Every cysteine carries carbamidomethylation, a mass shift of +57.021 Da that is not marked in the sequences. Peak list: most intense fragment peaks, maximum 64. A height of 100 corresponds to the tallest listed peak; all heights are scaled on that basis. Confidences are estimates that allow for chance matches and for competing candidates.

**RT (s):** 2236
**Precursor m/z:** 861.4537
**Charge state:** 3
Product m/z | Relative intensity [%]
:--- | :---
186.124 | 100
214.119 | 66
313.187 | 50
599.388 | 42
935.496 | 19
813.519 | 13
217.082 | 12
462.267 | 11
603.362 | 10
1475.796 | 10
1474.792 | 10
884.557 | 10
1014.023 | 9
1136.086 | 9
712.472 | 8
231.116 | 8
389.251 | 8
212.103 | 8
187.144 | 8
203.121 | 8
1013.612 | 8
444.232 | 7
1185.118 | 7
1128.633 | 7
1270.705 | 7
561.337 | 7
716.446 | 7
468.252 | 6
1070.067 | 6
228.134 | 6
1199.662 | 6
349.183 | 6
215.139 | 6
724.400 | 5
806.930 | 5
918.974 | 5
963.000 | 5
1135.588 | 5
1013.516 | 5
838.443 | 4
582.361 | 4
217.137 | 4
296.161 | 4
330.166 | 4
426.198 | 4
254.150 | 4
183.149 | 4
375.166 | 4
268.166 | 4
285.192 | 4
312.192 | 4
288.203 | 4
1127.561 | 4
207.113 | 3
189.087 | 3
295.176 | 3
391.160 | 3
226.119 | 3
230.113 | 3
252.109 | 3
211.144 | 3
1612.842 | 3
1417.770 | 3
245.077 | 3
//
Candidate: NVVMITAQNHGFAADEATLPITLR
How sure: 0.99
Competing matches: none found
Monoisotopic mass: 2581.3323 Da | Precursor mass error: +2.7 ppm | Matched intensity: 74% | Bonds covered: 16 of 23 | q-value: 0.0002 | Organism: Vibrio anguillarum
Peaks accounted for: 183.149 (internal-LP-CO) | 186.124 (a2) | 187.144 (internal-IT-CO) | 203.121 (internal-VM-CO) | 211.144 (internal-LP) | 214.119 (b2) | 215.139 (internal-IT) | 231.116 (internal-VM) | 245.077 (internal-DE) | 252.109 (internal-NH) | 285.192 (a3) | 288.203 (y2) | 295.176 (b3-H2O) | 296.161 (b3-NH3) | 312.192 (internal-TLP) | 313.187 (b3) | 389.251 (y3) | 444.232 (b4) | 582.361 (y5-NH3) | 599.388 (y5) | 712.472 (y6) | 813.519 (y7) | 884.557 (y8) | 918.974 (y17-NH3^2) | 963.000 (y18^2) | 1013.516 (y19^2) | 1014.023 (y19^2 M+1) | 1070.067 (y20^2) | 1128.633 (y10) | 1135.588 (y21^2) | 1136.086 (y21^2 M+1) | 1185.118 (y22^2) | 1199.662 (y11) | 1270.705 (y12) | 1417.770 (y13) | 1474.792 (y14) | 1475.796 (y14 M+1)
Further peaks fit a co-eluting peptide: TDLNFENLKGGDDLDPNYVLSSR (3+), giving 217.082 (b2) | 330.166 (b3) | 349.183 (y3) | 462.267 (y4) | 561.337 (y5) | 724.400 (y6) | 838.443 (y7) | 935.496 (y8)

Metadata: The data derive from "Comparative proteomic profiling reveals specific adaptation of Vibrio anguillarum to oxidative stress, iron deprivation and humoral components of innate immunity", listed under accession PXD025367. The sample under study is from Vibrio anguillarum. The proteins had been digested by trypsin. Acquisition details: instrument Q Exactive, fragmentation HCD.